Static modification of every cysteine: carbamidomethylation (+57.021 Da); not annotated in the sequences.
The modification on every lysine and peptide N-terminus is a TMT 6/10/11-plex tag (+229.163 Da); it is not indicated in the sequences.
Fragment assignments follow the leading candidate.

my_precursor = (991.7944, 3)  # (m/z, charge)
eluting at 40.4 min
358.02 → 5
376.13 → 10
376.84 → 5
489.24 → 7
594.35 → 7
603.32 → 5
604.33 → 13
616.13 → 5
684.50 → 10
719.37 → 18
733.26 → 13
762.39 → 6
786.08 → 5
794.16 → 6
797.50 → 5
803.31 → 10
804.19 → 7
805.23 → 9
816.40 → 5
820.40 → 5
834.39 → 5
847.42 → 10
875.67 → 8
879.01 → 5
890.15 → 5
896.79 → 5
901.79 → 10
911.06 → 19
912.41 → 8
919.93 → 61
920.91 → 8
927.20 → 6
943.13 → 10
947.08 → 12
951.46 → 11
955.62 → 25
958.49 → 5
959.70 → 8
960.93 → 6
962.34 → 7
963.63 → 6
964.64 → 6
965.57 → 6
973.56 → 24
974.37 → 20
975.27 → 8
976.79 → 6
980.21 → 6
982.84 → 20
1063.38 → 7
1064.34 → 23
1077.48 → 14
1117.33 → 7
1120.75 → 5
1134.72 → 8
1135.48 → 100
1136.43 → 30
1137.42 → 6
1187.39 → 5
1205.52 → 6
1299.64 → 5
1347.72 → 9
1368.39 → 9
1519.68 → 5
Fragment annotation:
y1: 376.13
y2: 489.24
y8++: 603.32
y3 or b3: 604.33
y4: 719.37
b4: 733.26
b13++ or b5-NH3: 803.31
b5: 820.40
y5: 847.42
y14-H2O++: 911.06
y14++: 919.93
y15++: 955.62
y6: 962.34
b7 or b17++: 1064.34
y7: 1077.48
b8: 1135.48
b8 isotope: 1136.43
y8: 1205.52
b10: 1347.72
Best match: QVFESDEAPDGNSYQDDQDDLK
Probability: 99%
Mods: only the fixed ones
Precursor mass error: +1.6 ppm
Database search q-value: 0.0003
Measured neutral mass: 2972.361 Da
Order not fixed by the main ion series: Q1-E4, D6-E7, P9-D10, G11-Y14

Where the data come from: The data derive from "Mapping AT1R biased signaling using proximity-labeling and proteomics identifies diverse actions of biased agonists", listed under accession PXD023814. The sample analysed here came from Homo sapiens. Sample conditions: material: cells (streptavidin-enriched proximity-labeled proteins); genotype: doxycycline-inducible AT1R-APEX overexpression; extract: biotin-streptavidin enrichment; method: TMT multiplexed labeling, Orbitrap. Digestion enzyme: trypsin. Precursors were fragmented using CID. Fragment tolerance: 0.5 m/z.